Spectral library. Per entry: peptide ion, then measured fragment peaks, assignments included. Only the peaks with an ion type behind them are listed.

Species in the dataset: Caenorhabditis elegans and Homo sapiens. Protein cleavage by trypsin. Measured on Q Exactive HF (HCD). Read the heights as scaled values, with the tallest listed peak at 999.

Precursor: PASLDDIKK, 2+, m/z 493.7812
70.0659	999 (P immonium)
84.0815	211 (K-NH3 immonium)
86.0971	468 (L/I immonium)
88.0400	215 (D immonium)
129.1025	830 (y1-H2O)
130.0863	228 (y1-NH3)
141.1023	702 (a2)
147.1128	442 (y1)
169.0973	478 (b2)
173.1287	90 (int SL-CO)
183.1132	236 (int SL-H2O)
201.1239	176 (int SL)
228.1345	271 (a3)
229.1180	64 (int LD)
242.1864	84 (int IK)
256.1298	127 (b3)
257.1962	44 (y2-H2O)
275.2081	271 (y2)
344.1443	53 (int LDD)
388.2930	148 (y3)
431.1775	216 (int SLDD)
484.2401	67 (b5)
503.3199	61 (y4)
599.2689	130 (b6)
618.3432	60 (y5)
818.4597	264 (y7)
889.5004	233 (y8)
P(correct): 99%